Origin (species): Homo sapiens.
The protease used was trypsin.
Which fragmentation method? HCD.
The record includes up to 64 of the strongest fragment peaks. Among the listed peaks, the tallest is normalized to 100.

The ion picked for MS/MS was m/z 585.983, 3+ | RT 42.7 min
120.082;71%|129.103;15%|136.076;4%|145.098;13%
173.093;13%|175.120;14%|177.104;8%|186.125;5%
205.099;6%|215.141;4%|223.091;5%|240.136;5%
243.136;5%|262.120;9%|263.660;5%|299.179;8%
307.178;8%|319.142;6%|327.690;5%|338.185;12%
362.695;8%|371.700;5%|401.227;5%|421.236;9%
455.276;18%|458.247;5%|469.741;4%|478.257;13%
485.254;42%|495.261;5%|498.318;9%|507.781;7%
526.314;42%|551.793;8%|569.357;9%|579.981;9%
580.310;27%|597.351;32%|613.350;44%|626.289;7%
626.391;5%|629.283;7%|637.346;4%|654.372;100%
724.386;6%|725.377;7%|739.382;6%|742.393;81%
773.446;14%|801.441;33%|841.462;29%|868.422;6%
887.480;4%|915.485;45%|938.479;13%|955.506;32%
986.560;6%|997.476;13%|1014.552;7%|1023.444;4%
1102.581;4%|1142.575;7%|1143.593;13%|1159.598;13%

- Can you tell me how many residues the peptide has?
  Its length is 15 residues.

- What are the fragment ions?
  - y1 +R, 175.120
- y2 +Y, 338.185
- y3 +F, 485.254
- y4 +K, 613.350
- y4++, 307.178
- y5 +E, 742.393
- y5++, 371.700
- y6 +V, 841.462
- y6++, 421.236
- y7 +N, 955.506
- y7++, 478.257
- y8 +F, 1102.581
- y8++, 551.793
- y9 +G, 1159.598
- b4, 455.276
- b5 +A, 526.314
- b5++, 263.660
- b6 +A, 597.351
- b6++, 299.179
- b7 +G, 654.372
- b7++, 327.690
- b8 +F, 801.441
- b8++, 401.227
- b9 +N, 915.485
- b9++, 458.247
- b10 +V, 1014.552
- b10++, 507.781
- b11 +E, 1143.593
- y5-H2O, 724.386
- y5-H2O++, 362.695
- y7-NH3, 938.479
- y7-NH3++, 469.741
- y9-NH3, 1142.575
- b7-NH3, 637.346
- a5, 498.318
- a6, 569.357
- a8, 773.446
- a10, 986.560
- p-H2O+++, 579.981
- internal GF-CO, 177.104
- internal GF, 205.099
- internal FN, 262.120
- internal GFN, 319.142
- imm(F), 120.082
- imm(Y), 136.076

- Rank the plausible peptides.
  RLANAAGFNVEKFYR
Estimated confidence: 0.99

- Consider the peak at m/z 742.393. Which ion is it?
  m/z 742.393 = y5; the last 5 residues (EKFYR), charge 1+.

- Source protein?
  Purine nucleoside phosphorylase LACC1 (LACC1, Q8IV20), residues 231 to 245.

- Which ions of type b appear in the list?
  b4, b5, b6, b7, b8, b9, b10 and b11.

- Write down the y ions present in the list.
  y1, y2, y3, y4, y5, y6, y7, y8 and y9.